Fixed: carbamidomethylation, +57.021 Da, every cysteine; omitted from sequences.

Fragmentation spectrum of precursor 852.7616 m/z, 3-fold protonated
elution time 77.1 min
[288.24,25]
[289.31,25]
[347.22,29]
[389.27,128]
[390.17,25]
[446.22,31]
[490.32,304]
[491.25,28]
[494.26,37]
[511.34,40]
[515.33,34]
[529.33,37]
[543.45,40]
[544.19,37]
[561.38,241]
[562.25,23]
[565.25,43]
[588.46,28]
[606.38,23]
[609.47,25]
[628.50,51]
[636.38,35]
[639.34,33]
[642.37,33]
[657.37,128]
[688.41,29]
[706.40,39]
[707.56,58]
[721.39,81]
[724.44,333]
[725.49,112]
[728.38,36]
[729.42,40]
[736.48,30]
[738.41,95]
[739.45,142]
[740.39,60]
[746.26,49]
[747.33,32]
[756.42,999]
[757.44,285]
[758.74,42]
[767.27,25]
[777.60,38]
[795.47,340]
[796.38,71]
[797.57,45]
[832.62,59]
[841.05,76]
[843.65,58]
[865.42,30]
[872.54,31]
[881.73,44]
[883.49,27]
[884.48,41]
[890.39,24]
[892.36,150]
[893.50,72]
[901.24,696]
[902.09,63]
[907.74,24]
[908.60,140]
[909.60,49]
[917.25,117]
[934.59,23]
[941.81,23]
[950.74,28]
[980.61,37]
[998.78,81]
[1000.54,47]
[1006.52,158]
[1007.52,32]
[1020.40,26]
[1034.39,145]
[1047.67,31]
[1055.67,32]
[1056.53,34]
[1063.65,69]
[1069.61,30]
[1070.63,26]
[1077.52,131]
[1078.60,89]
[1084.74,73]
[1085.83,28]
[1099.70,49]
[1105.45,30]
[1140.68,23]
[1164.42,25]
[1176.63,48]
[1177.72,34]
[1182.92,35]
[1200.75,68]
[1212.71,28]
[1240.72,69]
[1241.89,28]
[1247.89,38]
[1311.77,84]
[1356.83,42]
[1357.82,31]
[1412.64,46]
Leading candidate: TQLQDAVPM[Oxidation]SLGDEFIAYATTLR
How sure: almost certain
Modifications: oxidation on M9
Elemental formula: C112H178N28O38S
Calculated mass: 2555.2578 Da
Bonds covered: 12 of 22
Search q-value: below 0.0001
From protein: Aspartate ammonia-lyase (aspA, U1EXG3)
Assigned peaks: y2 at 288.24, y3 at 389.27, y3 isotope at 390.17, y4 at 490.32, y4 isotope at 491.25, y5 at 561.38, y5 isotope at 562.25, b6-H2O at 639.34, b6 at 657.37, y6-H2O at 706.40, y6 at 724.44, y6 isotope at 725.49, b7-H2O at 738.41, b7-NH3 at 739.45, b7-NH3 isotope at 740.39, b7 at 756.42, b7 isotope at 757.44, y7 at 795.47, y7 isotope at 796.38, y16++ at 901.24, y8 at 908.60, y8 isotope at 909.60, b17++ at 917.25, b18++ at 998.78, b9 at 1000.54, b19++ or y19-H2O++ at 1034.39, y9 at 1055.67, b11 at 1200.75

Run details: This sample is of Cutibacterium granulosum DSM 20700 origin. Peptides were produced with trypsin as the protease. The instrument in this experiment was Orbitrap Fusion Lumos; ions were fragmented by CID. Fragments were measured at unit resolution, so match them within 0.5 m/z.